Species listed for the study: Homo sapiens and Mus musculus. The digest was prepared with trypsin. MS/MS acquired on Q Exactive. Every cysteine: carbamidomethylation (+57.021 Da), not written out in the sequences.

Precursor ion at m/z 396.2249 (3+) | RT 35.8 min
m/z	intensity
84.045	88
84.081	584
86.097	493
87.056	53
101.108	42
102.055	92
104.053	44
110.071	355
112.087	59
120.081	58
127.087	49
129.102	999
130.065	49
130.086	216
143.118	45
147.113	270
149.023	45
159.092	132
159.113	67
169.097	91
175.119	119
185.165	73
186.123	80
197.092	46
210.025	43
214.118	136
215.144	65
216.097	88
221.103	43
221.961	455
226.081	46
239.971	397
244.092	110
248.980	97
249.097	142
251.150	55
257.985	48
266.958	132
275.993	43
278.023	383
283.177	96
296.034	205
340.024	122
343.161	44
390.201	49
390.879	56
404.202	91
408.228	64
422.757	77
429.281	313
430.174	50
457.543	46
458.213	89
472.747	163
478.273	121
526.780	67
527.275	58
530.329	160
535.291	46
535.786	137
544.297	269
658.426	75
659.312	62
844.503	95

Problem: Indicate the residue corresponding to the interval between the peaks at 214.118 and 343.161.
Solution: Subtraction gives 129.043, which matches the residue mass of glutamate (E) (129.043).

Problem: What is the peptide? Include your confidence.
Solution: VNEWKTPGKK
Match probability: 0.99

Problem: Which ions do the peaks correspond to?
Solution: 147.113 y1, 429.281 y4, 215.144 y4 2+, 530.329 y5, 658.426 y6, 844.503 y7, 422.757 y7 2+, 544.297 y9 2+, 214.118 b2, 343.161 b3, 129.102 y1-H2O, 130.086 y1-NH3, 478.273 y8-H2O 2+, 535.291 y9-H2O 2+, 535.786 y9-NH3 2+, 197.092 b2-NH3, 186.123 a2, 283.177 int. PGK, 430.174 int. NEW, 84.045 E-H2O immonium, 84.081 K-NH3 immonium, 87.056 N immonium, 101.108 K immonium, 102.055 E immonium, 159.092 W immonium

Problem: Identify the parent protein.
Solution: Splicing factor 3B subunit 3 (SF3B3, Q15393, Homo sapiens), residues 533 to 542 (other genes whose proteins hold it: 1).